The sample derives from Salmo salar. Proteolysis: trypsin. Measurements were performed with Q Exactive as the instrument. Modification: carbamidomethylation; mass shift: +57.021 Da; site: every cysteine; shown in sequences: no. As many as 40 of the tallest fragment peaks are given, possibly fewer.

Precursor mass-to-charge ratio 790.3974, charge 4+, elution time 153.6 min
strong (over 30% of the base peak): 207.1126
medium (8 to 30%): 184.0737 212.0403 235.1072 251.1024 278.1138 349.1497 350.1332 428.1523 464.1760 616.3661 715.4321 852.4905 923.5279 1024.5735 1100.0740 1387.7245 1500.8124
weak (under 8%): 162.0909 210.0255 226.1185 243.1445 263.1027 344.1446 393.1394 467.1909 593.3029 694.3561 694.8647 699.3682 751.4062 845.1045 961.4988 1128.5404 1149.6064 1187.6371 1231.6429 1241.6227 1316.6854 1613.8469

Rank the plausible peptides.
SFDYNAYVDEVNKIIAEYTAHVNELIK
Reliability: 99%

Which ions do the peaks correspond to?
a2+ 207.1126, b2+ 235.1072, internal-NK 243.1445, internal-FD 263.1027, internal-YN 278.1138, internal-VDE 344.1446, internal-YNA 349.1497, b3+ 350.1332, internal-DYN 393.1394, internal-DYNA 464.1760, y5+ 616.3661, y12++ 694.3561, y6+ 715.4321, y7+ 852.4905, y8+ 923.5279, y9+ 1024.5735, y19++ 1100.0740, y20++ 1149.6064, y10+ 1187.6371, y11+ 1316.6854, y12+ 1387.7245, y13+ 1500.8124

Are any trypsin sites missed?
1 missed: after K13.

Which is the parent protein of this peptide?
Apolipoprotein B-100 isoform X1 (apobb.1, A0A1S3M8X5), residues 2296 to 2322.

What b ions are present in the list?
b2 and b3.